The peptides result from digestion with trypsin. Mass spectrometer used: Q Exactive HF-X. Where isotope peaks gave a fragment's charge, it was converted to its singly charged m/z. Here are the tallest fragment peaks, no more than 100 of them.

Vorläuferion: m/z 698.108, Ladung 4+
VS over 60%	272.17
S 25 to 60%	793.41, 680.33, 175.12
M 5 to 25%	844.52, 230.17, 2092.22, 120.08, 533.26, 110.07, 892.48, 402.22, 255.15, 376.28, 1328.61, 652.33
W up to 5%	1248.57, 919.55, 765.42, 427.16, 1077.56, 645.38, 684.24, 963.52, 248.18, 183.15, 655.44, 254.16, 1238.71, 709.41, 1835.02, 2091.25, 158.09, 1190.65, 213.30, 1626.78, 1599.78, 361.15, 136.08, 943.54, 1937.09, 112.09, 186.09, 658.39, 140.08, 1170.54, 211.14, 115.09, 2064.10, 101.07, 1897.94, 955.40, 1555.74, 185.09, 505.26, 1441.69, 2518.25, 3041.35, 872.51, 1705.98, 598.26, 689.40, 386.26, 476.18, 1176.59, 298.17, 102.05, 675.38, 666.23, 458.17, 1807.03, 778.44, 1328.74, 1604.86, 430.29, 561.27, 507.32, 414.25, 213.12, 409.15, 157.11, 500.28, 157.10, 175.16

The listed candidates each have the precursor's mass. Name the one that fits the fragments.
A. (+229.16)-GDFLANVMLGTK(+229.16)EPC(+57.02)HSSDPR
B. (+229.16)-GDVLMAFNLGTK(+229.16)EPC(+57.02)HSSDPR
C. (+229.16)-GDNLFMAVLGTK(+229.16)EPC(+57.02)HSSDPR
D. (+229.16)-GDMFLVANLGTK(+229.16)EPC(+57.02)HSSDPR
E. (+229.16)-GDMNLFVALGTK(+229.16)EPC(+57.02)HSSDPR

D ((+229.16)-GDMFLVANLGTK(+229.16)EPC(+57.02)HSSDPR).

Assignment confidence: 99%
Fragment ions: 102.05 = E immonium; 110.07 = H immonium; 112.09 = R-NH3 immonium; 120.08 = F immonium; 157.11 = y1-H2O; 158.09 = y1-NH3; 175.12 = y1; 186.09 = int AN; 230.17 = intact tag; 254.16 = y2-H2O; 255.15 = y2-NH3; 272.17 = y2; 402.22 = b2; 427.16 = int HSSD; 505.26 = a3; 533.26 = b3; 561.27 = y5; 645.38 = int GTK(+229.16)E; 652.33 = a4; 680.33 = b4; 684.24 = int PC(+57.02)HSSD; 765.42 = a5; 793.41 = b5; 892.48 = b6; 955.40 = y8; 963.52 = b7; 1077.56 = b8; 1190.65 = b9; 1599.78 = y12; 1705.98 = b12; 1807.03 = a13; 1835.02 = b13; 1897.94 = y15; 2518.25 = b19